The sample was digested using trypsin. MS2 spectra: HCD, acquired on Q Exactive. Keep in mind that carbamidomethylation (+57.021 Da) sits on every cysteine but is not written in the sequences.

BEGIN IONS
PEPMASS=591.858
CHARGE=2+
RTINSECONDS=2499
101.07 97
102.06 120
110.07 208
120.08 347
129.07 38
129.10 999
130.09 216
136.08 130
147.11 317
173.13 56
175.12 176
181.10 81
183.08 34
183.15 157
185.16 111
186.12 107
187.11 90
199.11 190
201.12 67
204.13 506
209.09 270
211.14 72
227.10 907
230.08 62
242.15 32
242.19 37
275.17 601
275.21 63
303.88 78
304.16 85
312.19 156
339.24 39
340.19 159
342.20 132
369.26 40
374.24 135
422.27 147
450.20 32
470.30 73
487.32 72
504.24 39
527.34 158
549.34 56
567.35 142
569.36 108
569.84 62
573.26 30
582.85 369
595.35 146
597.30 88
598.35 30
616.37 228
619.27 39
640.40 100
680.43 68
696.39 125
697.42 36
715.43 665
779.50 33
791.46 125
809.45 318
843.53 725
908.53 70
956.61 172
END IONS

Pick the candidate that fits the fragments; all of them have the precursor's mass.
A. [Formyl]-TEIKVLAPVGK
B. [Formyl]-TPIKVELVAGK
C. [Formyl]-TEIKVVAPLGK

Answer: B
Count of matched b and y ions: 3 for A, 15 for B and 3 for C.

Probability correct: 90%
Fragment annotation:
129.10 → y1-H2O
227.10 → b2
843.53 → y8
715.43 → y7
275.17 → y3
204.13 → y2
582.85 → prec-H2O++
147.11 → y1
209.09 → b2-H2O
616.37 → y6
130.09 → y1-NH3
199.11 → a2
956.61 → y9
340.19 → b3
527.34 → y10++
183.15 → int. PI-CO
312.19 → a3
422.27 → y8++
567.35 → b5
374.24 → y4
342.20 → int. VEL
791.46 → b7-H2O
696.39 → b6
102.06 → a1
186.12 → y2-H2O
101.07 → int. AG-CO
187.11 → y2-NH3
470.30 → y5-NH3
211.14 → int. PI
487.32 → y5
680.43 → int. PIKVEL
549.34 → b5-H2O
339.24 → int. PIK
129.07 → int. AG
242.19 → int. IK
697.42 → y7-H2O
598.35 → y6-H2O